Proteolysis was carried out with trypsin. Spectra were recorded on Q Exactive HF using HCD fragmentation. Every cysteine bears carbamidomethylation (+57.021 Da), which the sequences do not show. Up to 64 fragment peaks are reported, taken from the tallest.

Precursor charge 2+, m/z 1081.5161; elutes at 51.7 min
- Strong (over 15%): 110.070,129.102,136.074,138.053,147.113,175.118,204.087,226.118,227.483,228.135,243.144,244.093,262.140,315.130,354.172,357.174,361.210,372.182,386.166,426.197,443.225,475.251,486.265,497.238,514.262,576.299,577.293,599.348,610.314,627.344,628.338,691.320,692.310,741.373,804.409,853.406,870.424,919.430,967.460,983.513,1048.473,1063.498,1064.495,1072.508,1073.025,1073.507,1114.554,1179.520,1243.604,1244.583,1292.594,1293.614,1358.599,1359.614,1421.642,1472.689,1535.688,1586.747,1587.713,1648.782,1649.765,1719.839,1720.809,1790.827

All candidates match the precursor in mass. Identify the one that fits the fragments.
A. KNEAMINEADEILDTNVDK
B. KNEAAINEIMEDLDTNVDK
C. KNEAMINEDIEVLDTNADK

Candidate B: KNEAAINEIMEDLDTNVDK.

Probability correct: 99%
Fragment annotation: y1 +K (147.113); y2 +D (262.140); y3 +V (361.210); y4 +N (475.251); y5 +T (576.299); y6 +D (691.320); y7 +L (804.409); y8 +D (919.430); y9 +E (1048.473); y10 +M (1179.520); y11 +I (1292.594); y12 +E (1421.642); y13 +N (1535.688); y14 +I (1648.782); y15 +A (1719.839); y16 +A (1790.827); b2 +KN (243.144); b3 +E (372.182); b4 +A (443.225); b5 +A (514.262); b6 +I (627.344); b8 +NE (870.424); b9 +I (983.513); b10 +M (1114.554); b11 +E (1243.604); b12 +D (1358.599); b14 +LD (1586.747); y1-H2O (129.102); b2-NH3 (226.118); b3-H2O (354.172); b4-NH3 (426.197); b5-NH3 (497.238); b6-NH3 (610.314); b8-NH3 (853.406); a5 (486.265); a6 (599.348); precursor-H2O++ (1072.508); precursor-NH3++ (1073.025); internal IN (228.135); internal NE (244.093); internal NEA (315.130); internal INE (357.174); internal NEAA (386.166)